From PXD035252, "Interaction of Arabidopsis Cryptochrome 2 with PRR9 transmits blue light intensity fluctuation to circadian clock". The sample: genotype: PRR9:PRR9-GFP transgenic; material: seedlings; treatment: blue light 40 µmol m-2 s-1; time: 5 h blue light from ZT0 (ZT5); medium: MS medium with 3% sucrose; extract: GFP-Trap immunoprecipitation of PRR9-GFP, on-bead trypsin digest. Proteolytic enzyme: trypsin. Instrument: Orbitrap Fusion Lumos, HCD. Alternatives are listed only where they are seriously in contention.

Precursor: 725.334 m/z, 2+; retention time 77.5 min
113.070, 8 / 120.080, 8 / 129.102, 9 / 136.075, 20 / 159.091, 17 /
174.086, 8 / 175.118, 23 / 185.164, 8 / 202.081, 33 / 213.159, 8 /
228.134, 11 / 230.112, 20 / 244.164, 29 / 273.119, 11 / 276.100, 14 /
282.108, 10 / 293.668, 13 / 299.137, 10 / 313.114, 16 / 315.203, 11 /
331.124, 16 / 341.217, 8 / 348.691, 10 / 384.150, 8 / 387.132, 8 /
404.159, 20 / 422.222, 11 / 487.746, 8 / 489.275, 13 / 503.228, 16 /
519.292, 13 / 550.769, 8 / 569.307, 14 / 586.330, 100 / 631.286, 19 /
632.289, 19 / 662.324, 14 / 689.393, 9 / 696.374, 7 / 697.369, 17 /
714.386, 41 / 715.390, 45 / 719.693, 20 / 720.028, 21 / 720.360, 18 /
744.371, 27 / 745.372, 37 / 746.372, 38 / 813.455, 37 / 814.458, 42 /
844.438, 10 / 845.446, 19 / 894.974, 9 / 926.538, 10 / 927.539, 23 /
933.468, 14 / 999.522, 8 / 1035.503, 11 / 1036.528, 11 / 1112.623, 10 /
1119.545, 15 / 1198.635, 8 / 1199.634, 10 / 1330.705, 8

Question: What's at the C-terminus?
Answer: K (lysine).

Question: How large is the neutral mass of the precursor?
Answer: Taking the proton mass 1.00728 off the m/z and then multiplying by 2 gives 1448.653 Da.

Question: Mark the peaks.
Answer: 202.081 is b2; 244.164 is y2; 159.091 is immonium W; 331.124 is b3; 313.114 is b3-18; 1119.545 is y10; 933.468 is y9; 519.292 is y5; 315.203 is y3; 129.102 is y1-18; 689.393 is y7; 174.086 is a2; 120.080 is immonium F

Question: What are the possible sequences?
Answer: NSEWDEAVGFAPK 0.99

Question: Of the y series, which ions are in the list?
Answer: y2, y3, y5, y7, y9 and y10.